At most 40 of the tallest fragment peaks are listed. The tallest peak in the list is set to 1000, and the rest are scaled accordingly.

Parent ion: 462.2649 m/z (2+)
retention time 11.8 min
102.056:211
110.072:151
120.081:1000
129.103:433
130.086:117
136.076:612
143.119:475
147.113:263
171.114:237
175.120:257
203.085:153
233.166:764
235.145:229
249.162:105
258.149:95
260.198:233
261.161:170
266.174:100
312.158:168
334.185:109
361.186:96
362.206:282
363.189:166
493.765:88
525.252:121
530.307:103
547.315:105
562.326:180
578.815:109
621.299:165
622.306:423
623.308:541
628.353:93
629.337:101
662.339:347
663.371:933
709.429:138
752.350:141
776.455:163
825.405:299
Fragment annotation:
120.081  immonium F
663.371  y6+
233.166  a2+
129.103  y1-H2O+
362.206  b3+
147.113  y1+
562.326  b5+
261.161  b2+
776.455  y7+
130.086  y1-NH3+
258.149  y2-NH3+
Best hit: FLTTVSQK
ID confidence: 99%
Calculated monoisotopic mass: 922.5124 Da
Precursor mass error: +3.1 ppm
Bond coverage: 5 of 7
Organism: Acididesulfobacillus acetoxydans
Measured neutral mass: 922.515 Da
Order taken from the database: T4-V5, S6-Q7
Likely interfering peptide: VYDALSEK, 2+, precursor 462.74. Ions: y3+ 363.189, y5+ 547.315, y6+ 662.339, y7+ 825.405

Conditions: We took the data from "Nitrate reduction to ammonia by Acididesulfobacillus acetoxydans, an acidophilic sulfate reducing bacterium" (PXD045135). Species of origin: Acididesulfobacillus acetoxydans. Conditions of this sample: strain: DSM 29876; material: cells; medium: anoxic basal medium with glycerol and yeast extract; time: mid-exponential phase; treatment: nitrate as electron acceptor (20 mM nitrate). The enzyme used for digestion was trypsin. How were the spectra acquired? On Orbitrap Exploris 480, using HCD.